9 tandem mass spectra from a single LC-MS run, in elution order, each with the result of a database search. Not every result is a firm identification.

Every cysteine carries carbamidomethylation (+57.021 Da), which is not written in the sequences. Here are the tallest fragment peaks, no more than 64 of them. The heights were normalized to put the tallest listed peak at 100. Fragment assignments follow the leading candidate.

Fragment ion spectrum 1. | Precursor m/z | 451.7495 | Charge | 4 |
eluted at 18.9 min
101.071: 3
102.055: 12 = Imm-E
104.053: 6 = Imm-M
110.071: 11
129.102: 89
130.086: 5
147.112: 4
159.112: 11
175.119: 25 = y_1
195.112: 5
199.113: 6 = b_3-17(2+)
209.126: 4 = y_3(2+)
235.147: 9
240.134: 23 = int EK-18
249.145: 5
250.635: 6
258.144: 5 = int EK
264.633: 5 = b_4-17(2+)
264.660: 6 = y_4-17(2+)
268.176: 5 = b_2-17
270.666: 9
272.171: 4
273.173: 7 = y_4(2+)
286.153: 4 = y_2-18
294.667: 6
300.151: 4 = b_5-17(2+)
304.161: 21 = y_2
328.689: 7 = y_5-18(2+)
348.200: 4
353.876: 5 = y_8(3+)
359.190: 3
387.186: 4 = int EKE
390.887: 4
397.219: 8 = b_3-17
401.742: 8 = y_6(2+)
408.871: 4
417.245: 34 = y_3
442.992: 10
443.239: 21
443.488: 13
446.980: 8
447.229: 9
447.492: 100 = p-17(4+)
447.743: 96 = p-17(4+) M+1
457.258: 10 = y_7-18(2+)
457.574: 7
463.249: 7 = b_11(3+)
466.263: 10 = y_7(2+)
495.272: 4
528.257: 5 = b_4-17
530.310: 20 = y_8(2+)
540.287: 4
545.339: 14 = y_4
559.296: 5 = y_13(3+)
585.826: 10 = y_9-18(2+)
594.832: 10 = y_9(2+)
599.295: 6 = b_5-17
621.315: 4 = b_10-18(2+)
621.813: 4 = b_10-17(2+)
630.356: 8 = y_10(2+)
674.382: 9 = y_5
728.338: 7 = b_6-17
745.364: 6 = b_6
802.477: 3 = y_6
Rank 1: KREMAEKEKEKIER, high, 99%

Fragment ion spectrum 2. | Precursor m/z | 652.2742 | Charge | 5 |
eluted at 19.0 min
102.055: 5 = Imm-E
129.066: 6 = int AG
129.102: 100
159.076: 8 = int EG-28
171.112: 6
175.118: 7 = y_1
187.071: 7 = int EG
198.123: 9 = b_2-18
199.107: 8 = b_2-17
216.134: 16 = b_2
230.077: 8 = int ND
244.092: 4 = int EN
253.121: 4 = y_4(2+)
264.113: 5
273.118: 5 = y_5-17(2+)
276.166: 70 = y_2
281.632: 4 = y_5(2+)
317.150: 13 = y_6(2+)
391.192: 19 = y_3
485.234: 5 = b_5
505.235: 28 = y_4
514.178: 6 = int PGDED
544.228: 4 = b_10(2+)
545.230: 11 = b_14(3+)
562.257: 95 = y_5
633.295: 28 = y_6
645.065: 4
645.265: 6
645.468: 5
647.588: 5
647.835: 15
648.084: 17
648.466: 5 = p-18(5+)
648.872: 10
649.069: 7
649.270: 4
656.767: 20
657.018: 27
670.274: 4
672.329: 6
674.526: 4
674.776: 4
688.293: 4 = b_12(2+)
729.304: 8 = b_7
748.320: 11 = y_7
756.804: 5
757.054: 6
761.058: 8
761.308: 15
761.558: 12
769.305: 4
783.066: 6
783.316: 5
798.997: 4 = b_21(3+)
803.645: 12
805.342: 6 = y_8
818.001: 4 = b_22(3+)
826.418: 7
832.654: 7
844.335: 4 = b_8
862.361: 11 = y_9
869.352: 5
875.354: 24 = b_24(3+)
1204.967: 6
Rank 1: KSPGDEDDKDCKEEENKSSSEGGDAGNDTR isolated at M+1, fairly high, 85%

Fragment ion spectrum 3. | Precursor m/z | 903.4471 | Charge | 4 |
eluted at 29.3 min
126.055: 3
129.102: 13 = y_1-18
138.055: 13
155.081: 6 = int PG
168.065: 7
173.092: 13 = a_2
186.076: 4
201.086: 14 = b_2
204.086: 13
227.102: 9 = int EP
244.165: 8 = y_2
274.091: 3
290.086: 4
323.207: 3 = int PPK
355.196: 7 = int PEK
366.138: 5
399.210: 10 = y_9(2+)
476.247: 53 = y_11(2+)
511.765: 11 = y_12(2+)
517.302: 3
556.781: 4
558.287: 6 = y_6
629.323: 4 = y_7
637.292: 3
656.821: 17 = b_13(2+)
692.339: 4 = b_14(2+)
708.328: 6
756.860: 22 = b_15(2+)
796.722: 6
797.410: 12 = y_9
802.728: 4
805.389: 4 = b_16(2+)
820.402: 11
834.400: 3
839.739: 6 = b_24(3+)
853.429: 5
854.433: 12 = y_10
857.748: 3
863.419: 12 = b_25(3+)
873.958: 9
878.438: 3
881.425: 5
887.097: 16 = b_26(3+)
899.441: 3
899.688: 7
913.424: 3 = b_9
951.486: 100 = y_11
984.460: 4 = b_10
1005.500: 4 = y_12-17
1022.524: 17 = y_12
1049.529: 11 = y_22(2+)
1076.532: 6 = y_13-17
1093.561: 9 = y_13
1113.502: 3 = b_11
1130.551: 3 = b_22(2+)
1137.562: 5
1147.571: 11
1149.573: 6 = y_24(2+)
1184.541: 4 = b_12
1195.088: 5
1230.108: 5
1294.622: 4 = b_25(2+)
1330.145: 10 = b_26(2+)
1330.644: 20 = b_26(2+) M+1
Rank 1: AEPEKTEGAAEAKAEPPKAPEQEQAAPGPAAGGEAPK isolated at M+1, fairly high, 90%

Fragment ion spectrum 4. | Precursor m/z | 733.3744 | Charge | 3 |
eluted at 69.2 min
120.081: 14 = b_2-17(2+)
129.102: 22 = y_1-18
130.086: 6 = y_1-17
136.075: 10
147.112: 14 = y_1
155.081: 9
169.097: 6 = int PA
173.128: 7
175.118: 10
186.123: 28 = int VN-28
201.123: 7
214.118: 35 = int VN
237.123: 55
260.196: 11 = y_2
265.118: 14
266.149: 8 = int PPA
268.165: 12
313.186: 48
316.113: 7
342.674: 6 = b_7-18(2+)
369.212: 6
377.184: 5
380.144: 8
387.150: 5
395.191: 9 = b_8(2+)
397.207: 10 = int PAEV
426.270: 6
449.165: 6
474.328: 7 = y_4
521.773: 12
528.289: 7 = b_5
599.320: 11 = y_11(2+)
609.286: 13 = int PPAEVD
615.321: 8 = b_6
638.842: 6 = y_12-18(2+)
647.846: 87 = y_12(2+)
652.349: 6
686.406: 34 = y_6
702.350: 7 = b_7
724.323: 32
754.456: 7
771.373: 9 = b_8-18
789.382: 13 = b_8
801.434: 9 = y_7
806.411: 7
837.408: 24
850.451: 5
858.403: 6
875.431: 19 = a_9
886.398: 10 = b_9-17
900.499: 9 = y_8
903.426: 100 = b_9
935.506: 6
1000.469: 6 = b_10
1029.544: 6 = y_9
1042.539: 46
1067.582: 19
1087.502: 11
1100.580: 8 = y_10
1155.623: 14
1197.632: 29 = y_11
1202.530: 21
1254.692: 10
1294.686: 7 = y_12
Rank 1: RVNSASSSNPPAEVDPDTILK isolated at M+1, fairly high, 90%

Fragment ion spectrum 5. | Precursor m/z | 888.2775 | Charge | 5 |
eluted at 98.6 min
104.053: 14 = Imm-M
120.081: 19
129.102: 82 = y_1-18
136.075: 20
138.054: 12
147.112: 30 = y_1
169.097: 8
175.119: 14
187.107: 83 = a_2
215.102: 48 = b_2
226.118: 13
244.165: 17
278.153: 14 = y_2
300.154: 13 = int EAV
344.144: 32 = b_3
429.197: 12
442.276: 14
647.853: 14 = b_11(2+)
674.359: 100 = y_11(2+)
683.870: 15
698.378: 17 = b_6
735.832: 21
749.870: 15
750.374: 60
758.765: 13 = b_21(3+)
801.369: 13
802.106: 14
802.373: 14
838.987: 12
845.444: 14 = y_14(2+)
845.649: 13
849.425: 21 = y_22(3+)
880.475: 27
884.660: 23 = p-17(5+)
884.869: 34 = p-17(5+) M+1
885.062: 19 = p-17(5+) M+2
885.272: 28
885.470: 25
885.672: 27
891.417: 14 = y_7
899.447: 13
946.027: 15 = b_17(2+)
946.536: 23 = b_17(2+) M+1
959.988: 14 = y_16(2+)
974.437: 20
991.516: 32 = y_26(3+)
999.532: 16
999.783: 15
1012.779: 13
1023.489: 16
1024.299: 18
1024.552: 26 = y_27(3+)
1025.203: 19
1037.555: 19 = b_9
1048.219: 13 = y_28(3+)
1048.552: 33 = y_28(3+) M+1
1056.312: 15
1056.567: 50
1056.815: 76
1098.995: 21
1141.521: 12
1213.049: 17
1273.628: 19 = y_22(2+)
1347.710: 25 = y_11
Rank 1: DVEVVRPLEKEAVGQLKPTGKEDTQTLQSLQKENQELMK isolated at M+1, fairly high, 90%

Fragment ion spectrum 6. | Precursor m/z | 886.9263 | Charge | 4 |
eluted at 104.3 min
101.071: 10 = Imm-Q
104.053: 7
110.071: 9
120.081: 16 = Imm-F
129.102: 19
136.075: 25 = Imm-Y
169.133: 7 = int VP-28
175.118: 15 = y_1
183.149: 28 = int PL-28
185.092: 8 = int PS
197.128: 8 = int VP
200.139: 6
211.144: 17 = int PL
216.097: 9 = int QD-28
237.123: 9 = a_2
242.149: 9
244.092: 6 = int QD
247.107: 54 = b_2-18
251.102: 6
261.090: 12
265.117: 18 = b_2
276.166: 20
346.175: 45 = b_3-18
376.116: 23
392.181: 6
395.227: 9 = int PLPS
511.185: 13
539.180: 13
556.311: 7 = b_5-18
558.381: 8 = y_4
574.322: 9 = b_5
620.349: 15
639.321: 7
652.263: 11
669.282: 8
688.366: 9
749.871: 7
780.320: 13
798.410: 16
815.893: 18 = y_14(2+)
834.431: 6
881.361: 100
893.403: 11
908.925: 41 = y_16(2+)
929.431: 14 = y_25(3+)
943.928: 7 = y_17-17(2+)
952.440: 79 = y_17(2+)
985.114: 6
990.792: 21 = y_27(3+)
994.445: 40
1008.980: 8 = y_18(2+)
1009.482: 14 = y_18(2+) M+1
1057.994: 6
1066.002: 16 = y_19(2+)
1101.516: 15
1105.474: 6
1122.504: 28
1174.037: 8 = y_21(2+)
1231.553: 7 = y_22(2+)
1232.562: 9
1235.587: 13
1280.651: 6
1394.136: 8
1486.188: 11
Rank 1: YTVPLPSPVQDSENLSGESGTFYEGTDDKVRR isolated at M+1, low, 60%; alternatively YTVPLPSPVQ(+0.98)DSENLSGESGTFYEGTDDKVRR, very low, 30%
Either deamidation, or the instrument picked a heavier isotope.

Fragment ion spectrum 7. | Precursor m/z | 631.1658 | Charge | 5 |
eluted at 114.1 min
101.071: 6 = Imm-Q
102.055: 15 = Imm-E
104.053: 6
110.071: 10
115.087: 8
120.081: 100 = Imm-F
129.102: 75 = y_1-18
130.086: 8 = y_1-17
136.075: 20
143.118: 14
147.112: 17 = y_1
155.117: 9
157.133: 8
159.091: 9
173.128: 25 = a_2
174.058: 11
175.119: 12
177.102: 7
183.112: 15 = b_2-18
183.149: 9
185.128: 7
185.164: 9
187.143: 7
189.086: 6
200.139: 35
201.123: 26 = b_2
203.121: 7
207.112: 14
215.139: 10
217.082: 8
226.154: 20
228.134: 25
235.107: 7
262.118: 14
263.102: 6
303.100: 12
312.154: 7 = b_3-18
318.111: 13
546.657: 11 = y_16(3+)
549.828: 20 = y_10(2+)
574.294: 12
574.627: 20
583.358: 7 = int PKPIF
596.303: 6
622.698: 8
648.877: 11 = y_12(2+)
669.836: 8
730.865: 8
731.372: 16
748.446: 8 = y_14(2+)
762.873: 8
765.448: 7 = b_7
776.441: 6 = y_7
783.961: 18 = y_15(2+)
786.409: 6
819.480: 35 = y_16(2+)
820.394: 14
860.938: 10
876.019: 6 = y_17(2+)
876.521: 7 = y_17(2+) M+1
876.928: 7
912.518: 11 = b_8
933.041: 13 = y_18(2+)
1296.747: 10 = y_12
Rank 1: LSEPKPIFFNLNIAAAKPTPPKSQVTLTK isolated at M+1, fairly high, 90%

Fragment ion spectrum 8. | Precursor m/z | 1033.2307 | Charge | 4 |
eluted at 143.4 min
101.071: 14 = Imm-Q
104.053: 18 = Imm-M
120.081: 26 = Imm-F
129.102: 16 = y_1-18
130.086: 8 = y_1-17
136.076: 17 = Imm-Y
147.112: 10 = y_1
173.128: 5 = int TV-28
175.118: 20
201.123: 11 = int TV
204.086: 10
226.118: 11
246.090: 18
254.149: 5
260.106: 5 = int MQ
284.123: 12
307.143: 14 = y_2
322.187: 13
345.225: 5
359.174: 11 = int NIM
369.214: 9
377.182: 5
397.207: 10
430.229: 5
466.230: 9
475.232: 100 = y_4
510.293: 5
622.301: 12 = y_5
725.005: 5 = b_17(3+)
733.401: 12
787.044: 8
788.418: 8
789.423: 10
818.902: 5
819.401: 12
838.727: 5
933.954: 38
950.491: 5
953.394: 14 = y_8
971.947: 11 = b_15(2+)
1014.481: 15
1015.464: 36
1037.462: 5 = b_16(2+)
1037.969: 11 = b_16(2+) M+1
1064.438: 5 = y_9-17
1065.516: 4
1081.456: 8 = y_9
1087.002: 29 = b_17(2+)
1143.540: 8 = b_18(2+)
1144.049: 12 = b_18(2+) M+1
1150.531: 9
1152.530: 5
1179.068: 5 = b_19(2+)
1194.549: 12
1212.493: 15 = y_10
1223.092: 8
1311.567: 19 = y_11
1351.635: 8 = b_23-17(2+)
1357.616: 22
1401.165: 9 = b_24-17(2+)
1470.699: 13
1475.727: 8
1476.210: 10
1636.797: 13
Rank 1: EWYQETHEKQQDLNIMVLASSSTVVMQDESFPACK isolated at M+1, fairly high, 90%

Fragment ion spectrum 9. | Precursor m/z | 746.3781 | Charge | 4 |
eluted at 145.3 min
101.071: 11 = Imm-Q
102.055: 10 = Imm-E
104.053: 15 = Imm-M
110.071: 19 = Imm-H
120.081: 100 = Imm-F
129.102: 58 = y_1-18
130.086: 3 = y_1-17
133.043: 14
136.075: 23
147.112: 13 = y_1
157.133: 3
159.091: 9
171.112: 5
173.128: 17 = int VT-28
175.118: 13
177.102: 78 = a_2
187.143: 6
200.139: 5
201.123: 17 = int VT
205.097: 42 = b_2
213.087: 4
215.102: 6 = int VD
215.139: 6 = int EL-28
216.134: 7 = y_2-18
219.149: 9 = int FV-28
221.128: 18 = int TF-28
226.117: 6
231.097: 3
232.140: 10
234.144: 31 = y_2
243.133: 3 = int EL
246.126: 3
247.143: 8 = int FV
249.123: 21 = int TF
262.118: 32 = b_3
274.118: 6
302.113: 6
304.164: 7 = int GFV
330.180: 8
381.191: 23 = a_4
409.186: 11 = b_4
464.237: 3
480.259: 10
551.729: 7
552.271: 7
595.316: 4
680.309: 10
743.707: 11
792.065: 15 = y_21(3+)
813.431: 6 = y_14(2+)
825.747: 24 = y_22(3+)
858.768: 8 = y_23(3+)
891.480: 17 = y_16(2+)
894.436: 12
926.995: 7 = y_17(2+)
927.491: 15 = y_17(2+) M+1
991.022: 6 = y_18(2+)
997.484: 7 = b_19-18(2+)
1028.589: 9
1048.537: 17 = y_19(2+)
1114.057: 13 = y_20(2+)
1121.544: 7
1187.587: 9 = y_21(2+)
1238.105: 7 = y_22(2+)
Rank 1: GFGFVTFMDQAGVDKVLAQSRHELDSK, high, 99%

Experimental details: Species of origin: Homo sapiens. The sample was digested using trypsin. Fragmented by HCD.